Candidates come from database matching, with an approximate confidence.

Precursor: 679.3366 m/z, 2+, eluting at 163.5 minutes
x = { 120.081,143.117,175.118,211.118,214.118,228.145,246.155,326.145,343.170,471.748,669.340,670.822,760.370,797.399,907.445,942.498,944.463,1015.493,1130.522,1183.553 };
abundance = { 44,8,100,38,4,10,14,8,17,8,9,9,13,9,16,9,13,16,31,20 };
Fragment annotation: 175.12 -> y1 | 669.34 -> y5 | 797.40 -> y6 | 944.46 -> y7 | 1015.49 -> y8 | 1130.52 -> y9 | 228.15 -> b2 | 343.17 -> b3 | 760.37 -> b7 | 907.45 -> b8 | 1183.55 -> b10 | 211.12 -> b2-NH3 | 326.15 -> b3-NH3 | 670.82 -> precursor-NH3++ | 120.08 -> imm F
Proposed sequence: ARDAFQAFFER [0.99]
Modifications: none; Mass error: +0.9 ppm; Matched intensity: 89%; Bonds covered: 8 of 10; Residues the ladder does not order: A1-R2, F9-E10

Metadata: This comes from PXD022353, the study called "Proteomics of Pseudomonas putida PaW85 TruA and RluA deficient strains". Species of origin: Pseudomonas putida KT2440. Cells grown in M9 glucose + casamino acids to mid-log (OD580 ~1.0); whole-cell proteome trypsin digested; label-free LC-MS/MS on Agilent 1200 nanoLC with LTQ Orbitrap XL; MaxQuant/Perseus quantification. Conditions of this sample: strain: PaW85 (KT2440 isogenic); material: whole cells; genotype: wild type; medium: M9 glucose + casamino acids; time: mid-log phase. Proteolytic enzyme: trypsin. Analysis was carried out on LTQ Orbitrap XL.